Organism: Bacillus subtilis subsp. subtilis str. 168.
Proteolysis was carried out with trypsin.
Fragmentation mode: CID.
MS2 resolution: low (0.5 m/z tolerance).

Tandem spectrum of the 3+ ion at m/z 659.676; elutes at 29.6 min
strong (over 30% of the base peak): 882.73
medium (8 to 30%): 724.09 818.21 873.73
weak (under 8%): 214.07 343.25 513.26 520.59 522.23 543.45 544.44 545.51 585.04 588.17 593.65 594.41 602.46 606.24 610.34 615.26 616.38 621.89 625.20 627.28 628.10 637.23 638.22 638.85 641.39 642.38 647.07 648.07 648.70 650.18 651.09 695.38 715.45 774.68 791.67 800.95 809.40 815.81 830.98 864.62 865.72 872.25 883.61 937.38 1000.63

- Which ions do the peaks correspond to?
  214.07 = b2; 621.89 = y19+++; 638.22 = y13++; 724.09 = y15++; 818.21 = y17++; 873.73 = y18-H2O++; 882.73 = y18++

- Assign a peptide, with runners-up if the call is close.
  NVESTGDTSAATKVGELVAK (99%)

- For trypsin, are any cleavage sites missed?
  The missed-cleavage count is 1, with no cut after K13.

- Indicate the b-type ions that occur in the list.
  b2.

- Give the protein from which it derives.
  Large ribosomal subunit protein uL18 (rplR, P46899), residues 64 to 83.

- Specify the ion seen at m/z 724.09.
  The ion y15++ gives the peak at m/z 724.09; it corresponds to the last 15 residues (GDTSAATKVGELVAK), charge 2+.